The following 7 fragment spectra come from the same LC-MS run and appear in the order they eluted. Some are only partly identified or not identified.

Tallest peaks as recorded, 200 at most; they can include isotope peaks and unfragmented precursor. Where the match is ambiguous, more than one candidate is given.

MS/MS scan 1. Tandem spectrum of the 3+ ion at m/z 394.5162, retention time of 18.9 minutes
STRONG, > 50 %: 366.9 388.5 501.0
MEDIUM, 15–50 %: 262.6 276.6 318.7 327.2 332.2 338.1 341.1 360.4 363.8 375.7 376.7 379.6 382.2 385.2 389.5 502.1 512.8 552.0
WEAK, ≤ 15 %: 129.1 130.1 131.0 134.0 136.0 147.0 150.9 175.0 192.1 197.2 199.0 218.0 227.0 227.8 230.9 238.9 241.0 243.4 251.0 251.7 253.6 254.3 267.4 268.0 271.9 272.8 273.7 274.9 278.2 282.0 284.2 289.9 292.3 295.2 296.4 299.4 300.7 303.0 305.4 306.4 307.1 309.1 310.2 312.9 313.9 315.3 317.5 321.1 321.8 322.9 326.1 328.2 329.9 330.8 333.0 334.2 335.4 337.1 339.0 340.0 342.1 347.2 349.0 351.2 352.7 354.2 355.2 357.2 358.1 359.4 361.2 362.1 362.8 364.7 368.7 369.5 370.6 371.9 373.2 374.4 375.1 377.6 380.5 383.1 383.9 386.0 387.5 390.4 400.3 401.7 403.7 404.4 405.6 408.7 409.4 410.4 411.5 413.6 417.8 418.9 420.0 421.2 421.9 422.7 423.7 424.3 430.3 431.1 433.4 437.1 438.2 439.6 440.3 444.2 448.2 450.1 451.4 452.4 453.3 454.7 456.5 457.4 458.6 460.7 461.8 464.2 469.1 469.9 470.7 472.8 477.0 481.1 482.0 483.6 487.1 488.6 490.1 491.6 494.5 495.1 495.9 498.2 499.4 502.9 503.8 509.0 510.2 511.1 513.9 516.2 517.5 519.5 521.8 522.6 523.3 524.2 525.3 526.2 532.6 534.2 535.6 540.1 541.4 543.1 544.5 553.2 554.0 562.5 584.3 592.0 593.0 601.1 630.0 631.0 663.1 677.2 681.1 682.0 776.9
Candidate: GGGHTAAEYYR
ID confidence: 85%
Formula: C51H72N16O17
Bond coverage: 7 of 10
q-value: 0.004
Fragment matches: y1 (175.0) | b7²⁺ (276.6) | y2 (338.1) | b8²⁺ (341.1) | y5²⁺ (351.2) | parent-H2O³⁺ (388.5) | b9²⁺ (422.7) | y7²⁺ (437.1) | b6 (481.1) | y3 (501.0) | y3+i (502.1) | y9²⁺ (534.2) | b7 (552.0) | b7+i (553.2) | y4 (630.0) | y4+i (631.0) | b8 (681.1) | b8+i (682.0)

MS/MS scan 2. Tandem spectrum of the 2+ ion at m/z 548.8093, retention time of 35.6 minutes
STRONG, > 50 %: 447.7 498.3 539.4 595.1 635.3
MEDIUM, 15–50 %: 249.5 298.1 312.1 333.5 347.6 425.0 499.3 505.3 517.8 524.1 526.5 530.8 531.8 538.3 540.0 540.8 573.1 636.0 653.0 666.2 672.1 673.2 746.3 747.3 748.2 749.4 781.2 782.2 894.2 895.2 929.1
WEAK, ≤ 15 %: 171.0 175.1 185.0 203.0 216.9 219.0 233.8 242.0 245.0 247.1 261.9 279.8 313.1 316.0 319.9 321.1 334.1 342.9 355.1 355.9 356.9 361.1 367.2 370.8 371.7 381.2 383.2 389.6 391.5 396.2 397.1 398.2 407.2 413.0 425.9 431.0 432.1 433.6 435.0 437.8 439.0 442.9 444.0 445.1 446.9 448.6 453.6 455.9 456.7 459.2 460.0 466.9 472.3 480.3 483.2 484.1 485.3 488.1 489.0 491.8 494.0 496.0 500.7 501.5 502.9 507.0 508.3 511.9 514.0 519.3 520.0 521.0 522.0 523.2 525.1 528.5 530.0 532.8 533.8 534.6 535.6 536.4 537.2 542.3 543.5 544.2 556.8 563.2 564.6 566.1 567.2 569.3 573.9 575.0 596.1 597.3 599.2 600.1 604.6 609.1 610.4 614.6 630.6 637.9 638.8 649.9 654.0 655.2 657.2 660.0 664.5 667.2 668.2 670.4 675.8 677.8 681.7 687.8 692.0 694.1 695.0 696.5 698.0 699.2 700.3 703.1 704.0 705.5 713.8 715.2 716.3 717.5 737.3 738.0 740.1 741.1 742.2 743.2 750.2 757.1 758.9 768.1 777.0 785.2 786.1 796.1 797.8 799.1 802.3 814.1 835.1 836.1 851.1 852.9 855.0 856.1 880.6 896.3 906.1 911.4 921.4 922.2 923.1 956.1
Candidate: TTIDAGLLHR
ID confidence: 99%
Formula: C47H81N15O15
Bond coverage: 7 of 9
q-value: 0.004
Fragment matches: b2 (203.0) | y5²⁺ or b3-H2O (298.1) | y2 (312.1) | b3 (316.0) | b4-H2O (413.0) | y3 (425.0) | y3+i (425.9) | b4 (431.0) | b4+i (432.1) | y8²⁺ (447.7) | b5-H2O (484.1) | y9²⁺ (498.3) | parent-H2O²⁺ (539.4) | y5 (595.1) | y5+i (596.1) | y6 (666.2) | y6+i (667.2) | b7 (672.1) | y7 (781.2)

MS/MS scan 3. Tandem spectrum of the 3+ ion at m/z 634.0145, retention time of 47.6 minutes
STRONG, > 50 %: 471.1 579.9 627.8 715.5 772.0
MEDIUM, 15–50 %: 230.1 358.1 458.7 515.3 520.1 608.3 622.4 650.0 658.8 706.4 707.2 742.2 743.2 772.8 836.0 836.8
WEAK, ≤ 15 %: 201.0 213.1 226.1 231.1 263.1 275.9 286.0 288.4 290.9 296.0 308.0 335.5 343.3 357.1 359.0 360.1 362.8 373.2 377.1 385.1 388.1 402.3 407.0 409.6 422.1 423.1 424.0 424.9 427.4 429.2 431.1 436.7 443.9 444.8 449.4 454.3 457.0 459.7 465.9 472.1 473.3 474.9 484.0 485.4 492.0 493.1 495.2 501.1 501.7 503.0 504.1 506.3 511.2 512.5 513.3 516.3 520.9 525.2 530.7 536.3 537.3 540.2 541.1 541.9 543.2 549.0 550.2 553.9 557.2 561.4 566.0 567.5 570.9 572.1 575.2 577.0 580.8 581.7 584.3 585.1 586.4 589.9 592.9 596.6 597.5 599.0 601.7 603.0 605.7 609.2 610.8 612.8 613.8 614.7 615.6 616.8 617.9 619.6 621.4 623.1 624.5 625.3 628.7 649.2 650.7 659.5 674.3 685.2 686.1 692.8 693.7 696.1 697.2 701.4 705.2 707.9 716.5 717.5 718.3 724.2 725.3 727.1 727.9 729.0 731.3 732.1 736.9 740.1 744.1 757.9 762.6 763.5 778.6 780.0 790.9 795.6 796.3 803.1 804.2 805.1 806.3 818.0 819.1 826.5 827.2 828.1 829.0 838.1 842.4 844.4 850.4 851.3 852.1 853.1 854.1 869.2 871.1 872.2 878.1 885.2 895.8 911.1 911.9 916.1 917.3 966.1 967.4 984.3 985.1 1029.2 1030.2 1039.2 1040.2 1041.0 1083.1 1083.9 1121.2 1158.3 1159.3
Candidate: VMKDSQNILENINRIL
ID confidence: 40%
Fragment matches: b7²⁺ (402.3) | b8²⁺ (458.7) | y4 (515.3) | y4+i (516.3) | b10²⁺ (579.9) | y6 (742.2) | y6+i (743.2) | y14²⁺ (836.0)

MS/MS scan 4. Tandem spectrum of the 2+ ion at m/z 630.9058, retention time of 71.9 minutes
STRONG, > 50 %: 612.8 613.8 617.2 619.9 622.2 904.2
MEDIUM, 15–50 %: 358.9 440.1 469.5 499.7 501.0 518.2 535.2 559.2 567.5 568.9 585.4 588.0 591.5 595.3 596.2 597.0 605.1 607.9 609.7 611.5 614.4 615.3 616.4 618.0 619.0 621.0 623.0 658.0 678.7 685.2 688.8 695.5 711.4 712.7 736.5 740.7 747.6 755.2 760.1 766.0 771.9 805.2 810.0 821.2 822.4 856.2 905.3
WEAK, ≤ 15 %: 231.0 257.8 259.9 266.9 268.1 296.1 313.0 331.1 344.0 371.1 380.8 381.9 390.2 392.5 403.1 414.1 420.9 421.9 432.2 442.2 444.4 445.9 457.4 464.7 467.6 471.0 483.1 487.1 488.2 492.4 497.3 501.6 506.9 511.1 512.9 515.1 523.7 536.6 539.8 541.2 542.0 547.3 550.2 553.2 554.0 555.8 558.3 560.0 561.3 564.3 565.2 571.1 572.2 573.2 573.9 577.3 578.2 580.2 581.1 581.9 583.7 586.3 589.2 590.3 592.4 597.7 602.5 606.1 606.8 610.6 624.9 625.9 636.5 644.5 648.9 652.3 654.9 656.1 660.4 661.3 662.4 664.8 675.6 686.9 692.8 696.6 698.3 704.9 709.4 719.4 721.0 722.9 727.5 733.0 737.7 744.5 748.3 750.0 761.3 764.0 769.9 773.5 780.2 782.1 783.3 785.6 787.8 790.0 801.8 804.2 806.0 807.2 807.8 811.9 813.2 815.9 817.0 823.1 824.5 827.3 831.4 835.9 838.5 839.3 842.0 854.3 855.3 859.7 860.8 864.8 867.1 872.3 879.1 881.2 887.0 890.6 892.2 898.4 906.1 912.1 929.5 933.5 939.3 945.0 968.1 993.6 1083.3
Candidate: none found

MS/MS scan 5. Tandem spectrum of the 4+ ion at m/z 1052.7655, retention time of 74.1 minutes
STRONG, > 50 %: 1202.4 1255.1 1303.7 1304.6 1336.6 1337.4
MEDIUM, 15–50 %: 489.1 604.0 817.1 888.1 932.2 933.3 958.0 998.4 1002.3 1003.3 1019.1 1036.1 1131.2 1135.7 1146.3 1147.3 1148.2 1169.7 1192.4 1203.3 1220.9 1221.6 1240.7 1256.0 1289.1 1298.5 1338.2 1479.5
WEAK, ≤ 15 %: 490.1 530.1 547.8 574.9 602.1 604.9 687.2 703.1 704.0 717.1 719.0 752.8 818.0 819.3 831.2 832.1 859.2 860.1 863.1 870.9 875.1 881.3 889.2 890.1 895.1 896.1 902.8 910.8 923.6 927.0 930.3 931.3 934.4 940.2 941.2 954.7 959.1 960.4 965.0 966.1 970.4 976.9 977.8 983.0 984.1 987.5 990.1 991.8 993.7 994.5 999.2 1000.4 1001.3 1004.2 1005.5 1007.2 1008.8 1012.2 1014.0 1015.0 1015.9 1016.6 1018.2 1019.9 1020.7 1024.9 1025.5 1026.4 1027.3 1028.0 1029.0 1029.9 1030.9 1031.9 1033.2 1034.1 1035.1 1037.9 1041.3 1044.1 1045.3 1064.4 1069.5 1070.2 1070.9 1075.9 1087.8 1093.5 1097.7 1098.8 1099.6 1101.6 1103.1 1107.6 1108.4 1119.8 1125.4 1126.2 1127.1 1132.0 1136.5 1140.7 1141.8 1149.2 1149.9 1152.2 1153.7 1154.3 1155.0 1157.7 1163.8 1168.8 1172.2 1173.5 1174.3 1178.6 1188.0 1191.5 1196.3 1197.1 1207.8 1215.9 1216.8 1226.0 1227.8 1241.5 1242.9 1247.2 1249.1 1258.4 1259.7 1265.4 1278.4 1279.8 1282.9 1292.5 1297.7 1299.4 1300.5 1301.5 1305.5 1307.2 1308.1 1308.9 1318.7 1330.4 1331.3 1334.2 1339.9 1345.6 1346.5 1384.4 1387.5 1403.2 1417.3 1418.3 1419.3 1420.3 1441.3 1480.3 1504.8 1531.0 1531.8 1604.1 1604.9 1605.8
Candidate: no peptide assigned

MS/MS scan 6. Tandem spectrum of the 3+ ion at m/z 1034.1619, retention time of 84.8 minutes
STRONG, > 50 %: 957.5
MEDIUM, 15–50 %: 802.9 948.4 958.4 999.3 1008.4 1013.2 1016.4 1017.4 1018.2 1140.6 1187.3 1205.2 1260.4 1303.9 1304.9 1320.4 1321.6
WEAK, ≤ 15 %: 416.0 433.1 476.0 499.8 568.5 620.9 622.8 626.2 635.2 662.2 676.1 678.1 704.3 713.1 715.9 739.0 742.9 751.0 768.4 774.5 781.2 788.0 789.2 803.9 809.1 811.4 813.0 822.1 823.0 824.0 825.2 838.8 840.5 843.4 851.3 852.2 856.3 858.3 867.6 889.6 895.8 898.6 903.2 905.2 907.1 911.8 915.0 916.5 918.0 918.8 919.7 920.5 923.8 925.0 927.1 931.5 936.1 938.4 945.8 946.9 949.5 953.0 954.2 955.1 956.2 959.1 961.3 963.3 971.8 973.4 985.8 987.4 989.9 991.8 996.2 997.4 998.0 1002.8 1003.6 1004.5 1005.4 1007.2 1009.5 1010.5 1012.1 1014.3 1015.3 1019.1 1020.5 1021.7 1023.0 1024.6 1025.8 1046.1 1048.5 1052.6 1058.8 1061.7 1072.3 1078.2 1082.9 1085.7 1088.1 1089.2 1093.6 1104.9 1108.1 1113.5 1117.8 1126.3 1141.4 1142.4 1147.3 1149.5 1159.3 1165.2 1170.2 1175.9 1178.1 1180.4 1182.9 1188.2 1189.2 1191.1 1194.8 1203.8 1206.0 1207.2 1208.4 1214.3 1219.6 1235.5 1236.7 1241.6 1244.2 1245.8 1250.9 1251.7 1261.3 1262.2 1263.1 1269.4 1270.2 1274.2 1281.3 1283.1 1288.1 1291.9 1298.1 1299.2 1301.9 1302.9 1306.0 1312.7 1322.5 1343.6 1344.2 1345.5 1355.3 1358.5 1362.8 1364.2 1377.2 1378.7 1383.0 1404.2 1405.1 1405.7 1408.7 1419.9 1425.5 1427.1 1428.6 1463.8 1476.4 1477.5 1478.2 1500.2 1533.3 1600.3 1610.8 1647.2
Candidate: no confident match

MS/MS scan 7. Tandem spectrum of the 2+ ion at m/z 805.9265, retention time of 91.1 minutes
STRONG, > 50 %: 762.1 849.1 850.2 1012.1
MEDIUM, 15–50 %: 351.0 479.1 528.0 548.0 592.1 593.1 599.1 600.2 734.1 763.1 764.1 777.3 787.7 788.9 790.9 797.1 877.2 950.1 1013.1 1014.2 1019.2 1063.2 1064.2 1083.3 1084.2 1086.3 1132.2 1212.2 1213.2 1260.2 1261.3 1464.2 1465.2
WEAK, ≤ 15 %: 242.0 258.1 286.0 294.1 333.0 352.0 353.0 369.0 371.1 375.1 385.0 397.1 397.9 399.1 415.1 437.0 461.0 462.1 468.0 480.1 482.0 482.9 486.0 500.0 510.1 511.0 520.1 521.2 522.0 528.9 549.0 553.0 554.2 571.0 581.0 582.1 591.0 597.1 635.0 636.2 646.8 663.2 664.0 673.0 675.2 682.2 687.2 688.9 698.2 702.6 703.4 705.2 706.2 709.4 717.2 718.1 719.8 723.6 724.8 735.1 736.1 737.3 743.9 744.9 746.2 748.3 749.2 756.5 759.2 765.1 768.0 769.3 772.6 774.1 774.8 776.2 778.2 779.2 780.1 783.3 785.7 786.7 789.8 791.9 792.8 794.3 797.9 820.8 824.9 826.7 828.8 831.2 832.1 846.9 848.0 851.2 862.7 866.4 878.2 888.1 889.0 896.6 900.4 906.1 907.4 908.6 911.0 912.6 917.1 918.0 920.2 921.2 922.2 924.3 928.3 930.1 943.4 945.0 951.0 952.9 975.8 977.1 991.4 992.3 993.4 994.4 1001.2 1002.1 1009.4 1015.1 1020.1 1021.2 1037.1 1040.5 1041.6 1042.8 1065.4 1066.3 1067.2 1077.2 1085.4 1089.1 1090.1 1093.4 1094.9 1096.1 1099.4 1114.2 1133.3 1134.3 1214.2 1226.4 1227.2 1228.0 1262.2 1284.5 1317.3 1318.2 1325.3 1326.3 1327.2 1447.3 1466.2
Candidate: no confident match

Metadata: Untargeted LC-MS runs of samples labelled Opuntia (prickly pear cactus), in two groups coded E and EndoR that were acquired on different occasions. The protease used was trypsin. Fragmented by CID. Fragment m/z values are accurate only to about 0.5.